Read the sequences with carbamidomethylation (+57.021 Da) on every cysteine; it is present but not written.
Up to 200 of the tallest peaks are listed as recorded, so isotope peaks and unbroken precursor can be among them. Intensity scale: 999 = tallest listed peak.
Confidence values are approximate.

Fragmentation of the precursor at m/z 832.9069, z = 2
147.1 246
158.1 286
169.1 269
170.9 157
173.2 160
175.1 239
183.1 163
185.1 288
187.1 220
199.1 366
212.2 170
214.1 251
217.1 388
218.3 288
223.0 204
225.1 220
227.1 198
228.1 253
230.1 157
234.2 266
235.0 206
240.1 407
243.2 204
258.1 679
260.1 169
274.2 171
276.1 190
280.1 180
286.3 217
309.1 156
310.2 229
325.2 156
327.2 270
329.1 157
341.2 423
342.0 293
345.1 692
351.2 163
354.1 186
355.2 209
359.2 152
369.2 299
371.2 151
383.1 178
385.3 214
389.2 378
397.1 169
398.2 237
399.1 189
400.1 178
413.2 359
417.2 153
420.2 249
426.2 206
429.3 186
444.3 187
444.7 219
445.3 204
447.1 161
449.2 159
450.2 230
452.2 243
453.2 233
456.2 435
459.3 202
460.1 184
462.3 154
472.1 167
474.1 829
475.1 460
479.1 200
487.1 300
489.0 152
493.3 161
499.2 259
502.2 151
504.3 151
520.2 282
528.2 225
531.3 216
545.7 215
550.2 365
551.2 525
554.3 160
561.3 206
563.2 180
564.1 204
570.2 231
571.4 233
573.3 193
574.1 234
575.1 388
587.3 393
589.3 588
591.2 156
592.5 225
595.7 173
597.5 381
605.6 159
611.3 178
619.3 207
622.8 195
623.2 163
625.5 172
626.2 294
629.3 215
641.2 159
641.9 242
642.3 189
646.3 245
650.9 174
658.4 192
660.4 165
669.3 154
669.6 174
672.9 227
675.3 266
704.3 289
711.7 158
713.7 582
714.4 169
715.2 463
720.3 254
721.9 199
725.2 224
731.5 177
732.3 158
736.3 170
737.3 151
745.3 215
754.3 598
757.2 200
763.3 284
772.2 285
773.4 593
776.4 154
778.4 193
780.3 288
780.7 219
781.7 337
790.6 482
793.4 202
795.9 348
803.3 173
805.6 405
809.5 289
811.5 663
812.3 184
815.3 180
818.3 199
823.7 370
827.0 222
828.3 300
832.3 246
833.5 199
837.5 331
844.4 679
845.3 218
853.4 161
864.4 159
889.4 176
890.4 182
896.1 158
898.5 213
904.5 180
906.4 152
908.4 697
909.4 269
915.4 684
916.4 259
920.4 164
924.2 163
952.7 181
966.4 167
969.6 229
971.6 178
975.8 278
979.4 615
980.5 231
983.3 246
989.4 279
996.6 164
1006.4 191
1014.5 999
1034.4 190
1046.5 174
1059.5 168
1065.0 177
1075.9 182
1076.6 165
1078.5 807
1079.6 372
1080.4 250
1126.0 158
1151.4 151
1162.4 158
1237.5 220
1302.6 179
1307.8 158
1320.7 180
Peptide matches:
#1 SEQEIVAATM(ox)AELEK (prob. 99%)
Modified residues: oxidation on M10; Elemental formula: C69H117N17O28S; Calculated mass: 1663.7975 Da; Precursor error: +1.1 ppm; Taxon: Trichodesmium erythraeum; Order not fixed by the main ion series: S1-E2, A11-E12
Fragment assignments: y1+ = 147.1, b2+ = 217.1, y2+ = 276.1, b3+ = 345.1, y3+ = 389.2, b4-H2O+ = 456.2, b4+ = 474.1, b5+ = 587.3, y5+ = 589.3, b6-NH3+ = 669.3, y6+ = 736.3, precursor-H2O++ = 823.7, b8+ = 828.3, y7+ = 837.5, y8+ = 908.4, y8+ M+1 = 909.4, y9+ = 979.4, y9+ M+1 = 980.5, y10+ = 1078.5, y10+ M+1 = 1079.6, y12+ = 1320.7

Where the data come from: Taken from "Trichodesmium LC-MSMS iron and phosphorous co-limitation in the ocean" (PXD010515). Sample organism: Trichodesmium erythraeum IMS101. Conditions of this sample: strain: IMS101. enzyme=trypsin. Acquired on Orbitrap Fusion. Expect fragment mass errors of up to 0.5 m/z.